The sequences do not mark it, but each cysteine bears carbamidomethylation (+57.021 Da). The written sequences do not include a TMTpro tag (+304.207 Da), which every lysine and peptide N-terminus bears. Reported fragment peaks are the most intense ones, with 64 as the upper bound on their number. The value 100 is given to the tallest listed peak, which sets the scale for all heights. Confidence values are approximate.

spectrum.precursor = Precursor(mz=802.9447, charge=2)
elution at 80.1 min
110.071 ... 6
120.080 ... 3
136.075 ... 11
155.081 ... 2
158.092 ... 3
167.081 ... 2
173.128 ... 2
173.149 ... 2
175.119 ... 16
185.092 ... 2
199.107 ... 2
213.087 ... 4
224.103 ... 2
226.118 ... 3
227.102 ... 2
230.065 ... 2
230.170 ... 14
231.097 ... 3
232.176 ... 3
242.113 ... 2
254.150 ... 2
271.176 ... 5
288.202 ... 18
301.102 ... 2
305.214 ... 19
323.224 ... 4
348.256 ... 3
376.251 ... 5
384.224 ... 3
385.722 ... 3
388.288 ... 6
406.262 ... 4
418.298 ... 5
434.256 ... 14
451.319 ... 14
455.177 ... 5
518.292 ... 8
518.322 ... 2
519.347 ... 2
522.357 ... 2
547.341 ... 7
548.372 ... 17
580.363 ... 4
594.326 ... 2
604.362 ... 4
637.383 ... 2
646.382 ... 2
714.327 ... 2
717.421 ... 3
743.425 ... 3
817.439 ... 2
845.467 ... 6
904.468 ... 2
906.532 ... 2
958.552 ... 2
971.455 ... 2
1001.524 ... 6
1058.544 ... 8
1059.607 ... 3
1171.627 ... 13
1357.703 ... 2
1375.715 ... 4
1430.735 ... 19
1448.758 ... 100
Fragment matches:
175.119	y1 +R
288.202	y2 +L
518.292	y4 +TE
817.439	y7 +GIE
904.468	y8 +S
1001.524	y9 +P
1058.544	y10 +G
1171.627	y11 +L
434.256	b1 +E
547.341	b2 +L
604.362	b3 +G
845.467	b6 +PSG
958.552	b7 +I
158.092	y1-NH3
271.176	y2-NH3
406.262	a1
519.347	a2
224.103	internal-GPS-H2O
242.113	internal-GPS
305.214	whole tag
Plausible peptides:
1. ELGPSGIETELR [0.99]
Elemental formula: C63[13C]7H118N16[15N]2O24 | Theoretical neutral mass: 1603.8742 Da | Matched intensity: 34% | Source protein: WD repeat domain 36 (Wdr36, Q3TAQ9) | Protein positions: 797-808 | Residues whose order the peaks leave open: T9-E10

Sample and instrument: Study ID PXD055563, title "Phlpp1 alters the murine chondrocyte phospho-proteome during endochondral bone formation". Biological source: Mus musculus. The protease here was trypsin. Source instrument: Orbitrap Fusion Lumos.